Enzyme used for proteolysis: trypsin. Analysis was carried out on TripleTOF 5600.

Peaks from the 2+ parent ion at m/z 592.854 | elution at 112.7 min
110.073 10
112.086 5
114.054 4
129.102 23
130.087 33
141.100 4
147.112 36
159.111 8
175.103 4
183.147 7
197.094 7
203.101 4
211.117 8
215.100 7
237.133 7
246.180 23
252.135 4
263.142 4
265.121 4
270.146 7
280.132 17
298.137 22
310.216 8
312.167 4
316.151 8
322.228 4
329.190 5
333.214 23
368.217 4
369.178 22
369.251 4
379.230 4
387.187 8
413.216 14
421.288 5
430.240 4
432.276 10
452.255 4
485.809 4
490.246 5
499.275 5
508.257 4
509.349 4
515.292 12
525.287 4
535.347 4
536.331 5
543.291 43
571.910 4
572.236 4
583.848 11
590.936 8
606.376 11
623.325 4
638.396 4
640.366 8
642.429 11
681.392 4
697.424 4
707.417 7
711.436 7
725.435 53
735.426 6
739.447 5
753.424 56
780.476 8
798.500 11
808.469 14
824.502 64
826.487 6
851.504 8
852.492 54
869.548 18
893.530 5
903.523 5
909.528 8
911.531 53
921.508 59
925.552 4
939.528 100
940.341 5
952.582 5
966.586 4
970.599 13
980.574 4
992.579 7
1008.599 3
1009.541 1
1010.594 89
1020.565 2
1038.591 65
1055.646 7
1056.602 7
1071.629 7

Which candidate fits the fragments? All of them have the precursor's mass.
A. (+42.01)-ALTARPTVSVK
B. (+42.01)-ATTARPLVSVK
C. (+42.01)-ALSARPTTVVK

B, peptide (+42.01)-ATTARPLVSVK.

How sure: 99%
Marked peaks:
| m/z | ion |
|---|---|
| 112.086 | immonium R-NH3 |
| 114.054 | b1 |
| 129.102 | y1-H2O |
| 130.087 | y1-NH3 |
| 147.112 | y1 |
| 197.094 | b2-H2O |
| 203.101 | TT internal |
| 215.100 | b2 |
| 246.180 | y2 |
| 263.142 | b5-H2O^2 |
| 298.137 | b3-H2O |
| 312.167 | b6-NH3^2 |
| 316.151 | b3 |
| 329.190 | TAR internal |
| 333.214 | y3 |
| 368.217 | b7-H2O^2 |
| 369.178 | b4-H2O |
| 387.187 | b4 |
| 430.240 | TTAR internal |
| 432.276 | y4 |
| 485.809 | y9^2 |
| 515.292 | a5 |
| 525.287 | b5-H2O |
| 536.331 | y10^2 |
| 543.291 | b5 |
| 583.848 | parent-H2O^2 |
| 623.325 | b6-NH3 |
| 642.429 | y6 |
| 735.426 | b7-H2O |
| 753.424 | b7 |
| 824.502 | a8 |
| 852.492 | b8 |
| 869.548 | y8 |
| 911.531 | a9 |
| 921.508 | b9-H2O |
| 939.528 | b9 |
| 952.582 | y9-H2O |
| 970.599 | y9 |
| 1010.594 | a10 |
| 1020.565 | b10-H2O |
| 1038.591 | b10 |